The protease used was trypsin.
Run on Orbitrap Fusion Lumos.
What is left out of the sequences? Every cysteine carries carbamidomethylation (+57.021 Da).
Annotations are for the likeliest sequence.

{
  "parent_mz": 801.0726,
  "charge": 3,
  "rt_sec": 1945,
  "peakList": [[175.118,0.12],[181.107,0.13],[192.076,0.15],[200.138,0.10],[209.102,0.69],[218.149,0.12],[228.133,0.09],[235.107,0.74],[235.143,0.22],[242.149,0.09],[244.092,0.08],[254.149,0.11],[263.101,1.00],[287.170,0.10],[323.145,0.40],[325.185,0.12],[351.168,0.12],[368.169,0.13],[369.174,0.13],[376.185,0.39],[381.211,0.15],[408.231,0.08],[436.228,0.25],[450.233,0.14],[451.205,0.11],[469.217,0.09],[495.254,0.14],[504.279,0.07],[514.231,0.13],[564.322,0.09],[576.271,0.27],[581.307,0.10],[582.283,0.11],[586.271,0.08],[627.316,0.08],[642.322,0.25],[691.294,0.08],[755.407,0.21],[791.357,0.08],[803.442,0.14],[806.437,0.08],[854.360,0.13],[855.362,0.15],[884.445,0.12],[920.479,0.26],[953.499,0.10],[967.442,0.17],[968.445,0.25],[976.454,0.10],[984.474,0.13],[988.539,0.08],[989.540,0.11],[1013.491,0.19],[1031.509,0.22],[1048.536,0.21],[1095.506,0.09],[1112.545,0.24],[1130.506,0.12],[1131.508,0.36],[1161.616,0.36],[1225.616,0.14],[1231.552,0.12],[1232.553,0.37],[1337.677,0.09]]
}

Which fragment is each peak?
[(218.149, "y2 +AK"), (381.211, "y3 +Y"), (495.254, "y4 +N"), (642.322, "y5 +F"), (755.407, "y6 +I"), (884.445, "y7 +E"), (1013.491, "y8 +Q(+0.98)"), (1112.545, "y9 +V"), (209.102, "b2 +AH"), (323.145, "b3 +N"), (436.228, "b4 +I"), (564.322, "b5 +K"), (989.540, "b10"), (581.307, "b12++ +GD"), (200.138, "y2-H2O"), (181.107, "a2"), (408.231, "a4"), (228.133, "int GVA"), (254.149, "int PGV"), (325.185, "int PGVA")]

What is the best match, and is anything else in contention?
* AHNIKPGVATGDQVQ(+0.98)EIFNYAK [confident]

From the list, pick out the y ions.
y2, y3, y4, y5, y6, y7, y8 and y9.

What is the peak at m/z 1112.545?
m/z 1112.545, ion y9, the last 9 residues (VQEIFNYAK), charge 1+.